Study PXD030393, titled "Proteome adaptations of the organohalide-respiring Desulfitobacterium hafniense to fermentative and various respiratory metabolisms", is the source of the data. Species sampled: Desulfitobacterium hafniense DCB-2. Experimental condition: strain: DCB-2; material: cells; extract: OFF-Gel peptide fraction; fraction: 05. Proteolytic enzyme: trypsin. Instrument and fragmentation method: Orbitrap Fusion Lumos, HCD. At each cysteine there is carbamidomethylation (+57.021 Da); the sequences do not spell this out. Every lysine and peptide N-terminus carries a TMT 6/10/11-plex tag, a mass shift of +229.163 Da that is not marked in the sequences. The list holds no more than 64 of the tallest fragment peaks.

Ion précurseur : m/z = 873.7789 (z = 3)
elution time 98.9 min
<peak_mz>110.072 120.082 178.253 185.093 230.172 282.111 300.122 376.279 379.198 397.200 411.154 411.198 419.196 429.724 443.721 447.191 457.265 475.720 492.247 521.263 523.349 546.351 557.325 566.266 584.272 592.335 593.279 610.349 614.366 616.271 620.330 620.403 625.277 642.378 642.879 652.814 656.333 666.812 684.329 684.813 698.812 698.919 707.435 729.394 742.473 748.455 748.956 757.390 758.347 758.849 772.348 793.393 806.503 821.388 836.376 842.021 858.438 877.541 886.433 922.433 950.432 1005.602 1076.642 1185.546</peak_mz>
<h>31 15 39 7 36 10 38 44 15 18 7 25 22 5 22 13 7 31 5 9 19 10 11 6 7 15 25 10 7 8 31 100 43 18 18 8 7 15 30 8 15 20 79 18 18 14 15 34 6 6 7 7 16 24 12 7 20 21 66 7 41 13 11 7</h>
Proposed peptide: GM[Oxidation]SYHQ[Deamidated]PSDFFAGAAVSPFK
Confidence: 99%
Mods: oxidation on M2 and deamidation on Q6; Matched intensity: 68%; Bond coverage: 15 of 19; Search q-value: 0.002; Protein match: Methylenetetrahydrofolate reductase (Dhaf_0077, B8FY41); Residues: 153-172; Protein's organism: Desulfitobacterium hafniense; Order not shown by the fragments: G1-S3, P7-D9
Annotated peaks:
376.28 y1
523.35 y2
620.40 y3
707.44 y4
806.50 y5
877.54 y6
1005.60 y8
1076.64 y9
521.26 b3
684.33 b4
821.39 b5
411.20 b5++
950.43 b6
475.72 b6++
625.28 b9++
698.81 b10++
772.35 b11++
836.38 b13++
457.27 b3-CH4SO
620.33 b4-CH4SO
757.39 b5-CH4SO
886.43 b6-CH4SO
1185.55 b9-CH4SO
616.27 b9-H2O++
656.33 a4
793.39 a5
922.43 a6
185.09 internal PS
282.11 internal PSD-H2O
300.12 internal PSD
447.19 internal PSDF
110.07 immonium H
120.08 immonium F
230.17 whole tag